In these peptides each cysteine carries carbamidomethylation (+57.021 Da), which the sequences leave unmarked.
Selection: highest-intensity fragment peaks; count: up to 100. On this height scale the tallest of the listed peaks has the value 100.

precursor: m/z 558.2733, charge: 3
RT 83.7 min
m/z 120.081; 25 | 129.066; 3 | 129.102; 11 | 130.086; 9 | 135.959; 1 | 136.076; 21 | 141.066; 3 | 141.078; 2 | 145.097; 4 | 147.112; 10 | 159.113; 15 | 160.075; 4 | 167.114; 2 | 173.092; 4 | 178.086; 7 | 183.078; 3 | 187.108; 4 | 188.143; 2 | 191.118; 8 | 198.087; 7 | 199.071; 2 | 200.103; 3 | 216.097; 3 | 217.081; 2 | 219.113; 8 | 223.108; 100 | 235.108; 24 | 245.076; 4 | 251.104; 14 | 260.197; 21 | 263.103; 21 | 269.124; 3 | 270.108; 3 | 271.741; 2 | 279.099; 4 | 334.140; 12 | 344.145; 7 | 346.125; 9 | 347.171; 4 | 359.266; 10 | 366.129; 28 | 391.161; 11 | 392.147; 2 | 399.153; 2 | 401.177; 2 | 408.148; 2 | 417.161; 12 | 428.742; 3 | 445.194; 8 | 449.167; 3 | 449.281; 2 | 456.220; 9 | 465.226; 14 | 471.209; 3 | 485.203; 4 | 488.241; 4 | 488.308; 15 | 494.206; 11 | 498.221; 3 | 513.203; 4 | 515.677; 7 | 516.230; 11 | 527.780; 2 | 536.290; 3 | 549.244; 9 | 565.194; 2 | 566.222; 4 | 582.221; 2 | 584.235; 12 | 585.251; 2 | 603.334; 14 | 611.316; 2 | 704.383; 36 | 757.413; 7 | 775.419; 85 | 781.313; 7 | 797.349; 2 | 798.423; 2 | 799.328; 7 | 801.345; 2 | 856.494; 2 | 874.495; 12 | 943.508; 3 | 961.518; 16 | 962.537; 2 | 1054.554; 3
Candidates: {"SYDFAQSVATDEVLK": 0.99}
Modifications: none
Theoretical neutral mass: 1671.7992 Da
Error: -0.7 ppm
Intensity explained: 81%
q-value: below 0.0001
Protein: Uncharacterized protein YjlC (yjlC, O34633)
Protein's organism: Bacillus subtilis
Residues the ladder does not order: S1-Y2
Explained peaks:
- immonium F, 120.081
- y1-H2O, 129.102
- y1-NH3, 130.086
- immonium Y, 136.076
- int(AT-CO), 145.097
- y1, 147.112
- int(SV-CO), 159.113
- int(AT), 173.092
- int(SV), 187.108
- int(FA-CO), 191.118
- int(QS-H2O), 198.087
- int(TD-H2O), 199.071
- int(AQ), 200.103
- int(QS), 216.097
- int(TD), 217.081
- int(FA), 219.113
- a2, 223.108
- int(DF-CO), 235.108
- int(DE), 245.076
- b2, 251.104
- y2, 260.197
- int(DF), 263.103
- int(YD), 279.099
- int(DFA), 334.140
- int(DEV), 344.145
- int(TDE), 346.125
- int(FAQ), 347.171
- y3, 359.266
- b3, 366.129
- int(ATDE), 417.161
- y8-H2O++, 428.742
- int(TDEV), 445.194
- a4, 485.203
- y4, 488.308
- b4, 513.203
- y10-H2O++, 536.290
- b5-H2O, 566.222
- b5, 584.235
- y5, 603.334
- y6, 704.383
- y7-H2O, 757.413
- y7, 775.419
- b7-H2O, 781.313
- b7, 799.328
- y8, 874.495
- y9-H2O, 943.508
- y9, 961.518

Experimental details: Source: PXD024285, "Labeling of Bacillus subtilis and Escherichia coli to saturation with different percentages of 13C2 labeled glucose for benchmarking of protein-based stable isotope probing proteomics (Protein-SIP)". Species in the dataset: Escherichia coli and Bacillus subtilis subsp. subtilis 6051-HGW. Proteins were digested with trypsin. The instrument was Q Exactive Plus, and the fragmentation method was HCD.